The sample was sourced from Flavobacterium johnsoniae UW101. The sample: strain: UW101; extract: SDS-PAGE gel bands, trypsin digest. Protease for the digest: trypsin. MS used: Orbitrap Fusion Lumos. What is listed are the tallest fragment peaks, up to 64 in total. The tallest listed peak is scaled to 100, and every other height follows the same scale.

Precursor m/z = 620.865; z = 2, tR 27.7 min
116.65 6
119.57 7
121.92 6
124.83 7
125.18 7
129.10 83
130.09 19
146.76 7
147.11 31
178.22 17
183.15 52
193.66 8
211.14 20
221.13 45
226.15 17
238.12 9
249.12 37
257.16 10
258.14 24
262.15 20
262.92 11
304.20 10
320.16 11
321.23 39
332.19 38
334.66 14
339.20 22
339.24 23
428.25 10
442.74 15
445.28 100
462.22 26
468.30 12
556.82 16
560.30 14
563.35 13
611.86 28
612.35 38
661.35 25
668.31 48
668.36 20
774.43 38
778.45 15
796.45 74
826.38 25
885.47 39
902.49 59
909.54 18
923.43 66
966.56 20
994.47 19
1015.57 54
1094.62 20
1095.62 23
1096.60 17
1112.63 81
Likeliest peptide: KPIQLTDIGQK (firm, 99%)
Modified residues: none
Chemical formula: C55H97N15O17
Intensity explained: 72%
Bond coverage: 10 of 10
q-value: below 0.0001
Protein match: Transcriptional regulator, LysR family (Fjoh_4767, A5FAK2)
Organism: Flavobacterium johnsoniae
Neutral mass: 1239.715 Da
Residues the ladder does not order: none
Interpreted peaks: 445.28 -> y4 | 129.10 -> y1-H2O | 1112.63 -> y10 | 796.45 -> b7 | 902.49 -> y8 | 1015.57 -> y9 | 183.15 -> int. PI-CO | 885.47 -> y8-NH3 | 321.23 -> b3-H2O | 612.35 -> precursor-NH3^2 | 774.43 -> y7 | 332.19 -> y3 | 147.11 -> y1 | 611.86 -> precursor-H2O^2 | 661.35 -> y6 | 258.14 -> y2-NH3 | 1095.62 -> b10+i | 339.24 -> b3 | 339.20 -> int. PIQ | 966.56 -> b9 | 1094.62 -> b10 | 668.36 -> int. PIQLTD | 211.14 -> int. PI | 130.09 -> y1-NH3 | 909.54 -> b8 | 226.15 -> b2 | 556.82 -> y10^2 | 778.45 -> b7-H2O | 442.74 -> y8-H2O^2 | 560.30 -> y5 | 563.35 -> b5-NH3 | 257.16 -> y2-H2O | 428.25 -> y4-NH3
Probable co-eluting peptide: IDKYVTFAPSAPGHDSR, 3+, precursor 620.98. Ions: 262.15 -> y2 | 668.31 -> y6 | 826.38 -> y8 | 923.43 -> y9 | 994.47 -> y10